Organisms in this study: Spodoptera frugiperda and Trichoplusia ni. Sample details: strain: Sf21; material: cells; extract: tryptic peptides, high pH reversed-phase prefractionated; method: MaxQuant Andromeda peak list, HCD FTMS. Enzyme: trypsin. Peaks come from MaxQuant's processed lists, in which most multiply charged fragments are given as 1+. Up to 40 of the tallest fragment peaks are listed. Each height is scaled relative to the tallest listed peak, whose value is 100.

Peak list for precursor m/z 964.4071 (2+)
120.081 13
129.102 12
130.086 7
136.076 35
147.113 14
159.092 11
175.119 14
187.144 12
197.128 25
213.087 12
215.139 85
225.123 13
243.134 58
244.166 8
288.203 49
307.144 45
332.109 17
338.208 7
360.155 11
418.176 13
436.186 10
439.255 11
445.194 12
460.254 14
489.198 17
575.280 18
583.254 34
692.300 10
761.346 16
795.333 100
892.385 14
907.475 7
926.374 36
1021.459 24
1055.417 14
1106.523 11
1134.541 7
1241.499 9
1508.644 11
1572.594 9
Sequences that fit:
- ELLTDDWEMPDFEC(+57.02)K (confidence 0.99)
PTMs: carbamidomethylation on C14
Monoisotopic mass: 1926.8016 Da
Share of listed intensity explained: 68%
Backbone bonds with an ion: 10 of 14
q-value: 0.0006
Residues whose order the peaks leave open: E1-L2, T4-D6, P10-D11
Assignments: 120.081 -> imm F, 129.102 -> y1-H2O, 130.086 -> y1-NH3, 147.113 -> y1, 159.092 -> imm W, 213.087 -> PD internal, 215.139 -> a2, 225.123 -> b2-H2O, 243.134 -> b2, 307.144 -> y2, 332.109 -> TDD internal, 338.208 -> b3-H2O, 360.155 -> PDF internal, 418.176 -> y3-H2O, 436.186 -> y3, 439.255 -> b4-H2O, 445.194 -> LTDD internal, 489.198 -> PDFE internal, 583.254 -> y4, 795.333 -> y6, 926.374 -> y7, 1055.417 -> y8, 1241.499 -> y9, 1572.594 -> y12